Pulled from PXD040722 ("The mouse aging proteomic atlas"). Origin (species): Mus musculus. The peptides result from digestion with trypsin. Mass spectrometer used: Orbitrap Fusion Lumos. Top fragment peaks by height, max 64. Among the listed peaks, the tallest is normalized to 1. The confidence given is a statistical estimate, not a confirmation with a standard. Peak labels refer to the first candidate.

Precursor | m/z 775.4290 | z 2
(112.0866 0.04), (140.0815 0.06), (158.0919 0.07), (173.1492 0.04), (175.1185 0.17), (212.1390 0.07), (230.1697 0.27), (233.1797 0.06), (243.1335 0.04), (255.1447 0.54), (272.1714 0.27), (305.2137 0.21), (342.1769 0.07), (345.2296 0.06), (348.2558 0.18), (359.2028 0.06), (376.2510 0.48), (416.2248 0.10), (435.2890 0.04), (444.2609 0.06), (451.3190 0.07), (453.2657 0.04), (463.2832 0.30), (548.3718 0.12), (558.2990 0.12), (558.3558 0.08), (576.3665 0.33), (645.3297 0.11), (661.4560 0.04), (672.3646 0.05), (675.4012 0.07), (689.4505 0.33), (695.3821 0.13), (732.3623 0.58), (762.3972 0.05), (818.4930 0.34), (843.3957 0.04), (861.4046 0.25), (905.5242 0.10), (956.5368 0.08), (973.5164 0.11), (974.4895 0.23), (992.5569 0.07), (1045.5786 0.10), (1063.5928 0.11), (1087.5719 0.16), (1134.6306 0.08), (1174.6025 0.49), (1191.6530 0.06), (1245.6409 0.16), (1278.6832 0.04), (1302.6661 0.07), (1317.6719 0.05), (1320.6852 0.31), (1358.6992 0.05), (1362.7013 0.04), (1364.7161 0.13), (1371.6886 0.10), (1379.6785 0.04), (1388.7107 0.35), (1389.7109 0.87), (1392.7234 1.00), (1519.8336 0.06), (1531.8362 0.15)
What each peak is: y1 175.1185, y2 272.1714, y3 359.2028, y4 416.2248, y6 558.2990, y7 645.3297, y8 732.3623, y9 861.4046, y10 974.4895, y11 1087.5719, y12 1174.6025, b1 376.2510, b2 463.2832, b3 576.3665, b4 689.4505, b5 818.4930, b6 905.5242, b7 992.5569, b8 1063.5928, b9 1134.6306, b10 1191.6530, b11 1278.6832, y1-NH3 158.0919, y2-NH3 255.1447, y3-NH3 342.1769, y9-H2O 843.3957, b3-H2O 558.3558, b8-H2O 1045.5786, a1 348.2558, a2 435.2890, a3 548.3718, a4 661.4560, internal-LE 243.1335, immonium R-NH3 112.0866, cleaved tag 305.2137
Rank 1: (tmtpro)-ASLLESSAAGSPR (0.99)
Elemental formula: C59[13C]7H113N17[15N]2O23; Calculated monoisotopic mass: 1548.8432 Da; Error: +0.1 ppm; Matched intensity: 58%; Bonds covered: 12 of 12; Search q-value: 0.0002